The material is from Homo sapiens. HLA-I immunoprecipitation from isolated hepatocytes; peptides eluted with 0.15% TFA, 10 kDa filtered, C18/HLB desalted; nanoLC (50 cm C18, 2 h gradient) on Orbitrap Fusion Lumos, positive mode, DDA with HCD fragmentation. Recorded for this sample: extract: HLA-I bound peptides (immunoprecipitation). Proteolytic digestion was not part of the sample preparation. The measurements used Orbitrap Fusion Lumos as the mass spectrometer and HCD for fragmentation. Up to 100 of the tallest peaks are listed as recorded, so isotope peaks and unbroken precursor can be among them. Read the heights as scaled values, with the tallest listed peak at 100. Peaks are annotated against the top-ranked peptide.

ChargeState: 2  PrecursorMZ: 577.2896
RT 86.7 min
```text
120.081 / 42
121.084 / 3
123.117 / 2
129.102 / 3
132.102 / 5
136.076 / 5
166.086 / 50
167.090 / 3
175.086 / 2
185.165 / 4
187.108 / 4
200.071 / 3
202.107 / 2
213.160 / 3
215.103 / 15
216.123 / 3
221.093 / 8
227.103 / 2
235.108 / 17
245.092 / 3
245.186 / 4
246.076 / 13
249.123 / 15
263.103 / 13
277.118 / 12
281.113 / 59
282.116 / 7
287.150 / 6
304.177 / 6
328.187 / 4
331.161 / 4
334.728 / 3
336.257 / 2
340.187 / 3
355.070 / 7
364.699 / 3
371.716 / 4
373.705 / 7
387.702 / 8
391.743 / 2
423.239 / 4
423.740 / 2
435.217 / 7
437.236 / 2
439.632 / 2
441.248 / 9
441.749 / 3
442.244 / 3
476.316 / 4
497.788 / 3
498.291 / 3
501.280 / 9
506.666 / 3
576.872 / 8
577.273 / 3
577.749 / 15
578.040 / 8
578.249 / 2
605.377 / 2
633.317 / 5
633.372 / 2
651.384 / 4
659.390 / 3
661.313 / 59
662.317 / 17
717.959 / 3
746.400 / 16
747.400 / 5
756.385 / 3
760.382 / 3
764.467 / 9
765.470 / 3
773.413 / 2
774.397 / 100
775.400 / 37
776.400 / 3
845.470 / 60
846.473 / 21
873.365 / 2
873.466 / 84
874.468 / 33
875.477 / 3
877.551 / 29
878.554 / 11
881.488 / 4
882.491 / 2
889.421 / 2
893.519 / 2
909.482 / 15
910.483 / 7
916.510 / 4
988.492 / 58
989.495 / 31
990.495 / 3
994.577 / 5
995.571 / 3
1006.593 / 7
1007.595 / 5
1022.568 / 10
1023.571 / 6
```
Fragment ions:
F immonium 120.081
F immonium iso1 121.084
y1 166.086
y1 iso1 167.090
internal LV-CO 185.165
internal VD-CO 187.108
internal LV 213.160
internal VD 215.103
internal PE 227.103
y2-H2O 263.103
y2 281.113
y2 iso1 282.116
b2-NH3 287.150
b2 304.177
internal LVD 328.187
b5 2+ 331.161
internal PEL 340.187
b6 2+ 387.702
b3 435.217
b7 2+ 437.236
a5 633.317
b5 661.313
b5 iso1 662.317
a6 746.400
a6 iso1 747.400
b6-H2O 756.385
b6 774.397
b6 iso1 775.400
b6 iso2 776.400
a7 845.470
a7 iso1 846.473
b7 873.466
b7 iso1 874.468
b7 iso2 875.477
b8 988.492
b8 iso1 989.495
b8 iso2 990.495
ID: FRMPELVDF 99%
PTMs: none | Molecular formula: C54H80N12O14S | Explained intensity: 69% | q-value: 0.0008 | From protein: Long-chain-fatty-acid--CoA ligase 1 (ACSL1, P33121) | Organism: Homo sapiens | Residues whose order the peaks leave open: F1-R2, P4-E5
Probably co-isolated: FELLRSYLL, 2+, precursor 577.34. Ions: y1 132.102, y2 245.186, b2 277.118, y5 651.384, b5 659.390, y6 764.467, y7 877.551, b7 909.482, y8 1006.593, b8 1022.568